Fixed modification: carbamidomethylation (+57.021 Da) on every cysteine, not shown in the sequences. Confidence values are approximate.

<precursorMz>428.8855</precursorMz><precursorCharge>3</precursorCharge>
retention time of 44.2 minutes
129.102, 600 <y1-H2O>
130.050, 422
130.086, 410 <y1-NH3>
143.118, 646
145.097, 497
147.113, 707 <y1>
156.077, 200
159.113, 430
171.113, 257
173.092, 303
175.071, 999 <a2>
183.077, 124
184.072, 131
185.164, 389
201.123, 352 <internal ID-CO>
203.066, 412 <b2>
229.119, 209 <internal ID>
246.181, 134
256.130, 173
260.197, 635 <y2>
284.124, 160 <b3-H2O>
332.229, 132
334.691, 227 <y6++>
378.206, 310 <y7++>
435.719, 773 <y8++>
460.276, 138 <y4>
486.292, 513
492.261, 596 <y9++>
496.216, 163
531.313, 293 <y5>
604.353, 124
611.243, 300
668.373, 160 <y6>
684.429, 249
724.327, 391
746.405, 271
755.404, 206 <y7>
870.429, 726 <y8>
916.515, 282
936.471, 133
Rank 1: DSVIDSHAAEIK
Reliability: 0.99
PTMs: none | Calculated mass: 1283.6357 Da | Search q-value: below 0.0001 | Source protein: Uncharacterized protein LOC113499333 (LOC113499333, A0A7E5W4M8) | Residues: 264-275 | Taxon: Trichoplusia ni | Observed mass: 1283.635 Da | Residues the ladder does not order: D1-S2, A9-E10

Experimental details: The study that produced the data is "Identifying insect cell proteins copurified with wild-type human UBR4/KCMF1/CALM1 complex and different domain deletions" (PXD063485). The sample was obtained from Trichoplusia ni. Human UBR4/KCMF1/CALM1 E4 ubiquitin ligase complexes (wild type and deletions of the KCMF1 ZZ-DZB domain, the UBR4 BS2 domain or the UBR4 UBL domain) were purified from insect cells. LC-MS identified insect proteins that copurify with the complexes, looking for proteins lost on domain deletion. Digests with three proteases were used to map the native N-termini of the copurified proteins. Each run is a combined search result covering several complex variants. Recorded for this sample: strain: High Five cells; material: purified recombinant human UBR4/KCMF1/CALM1 complex with copurified insect proteins; extract: HisTrap affinity and size-exclusion purification. Proteolytic enzyme: trypsin. The measurements used Orbitrap Exploris 480 as the mass spectrometer and HCD for fragmentation.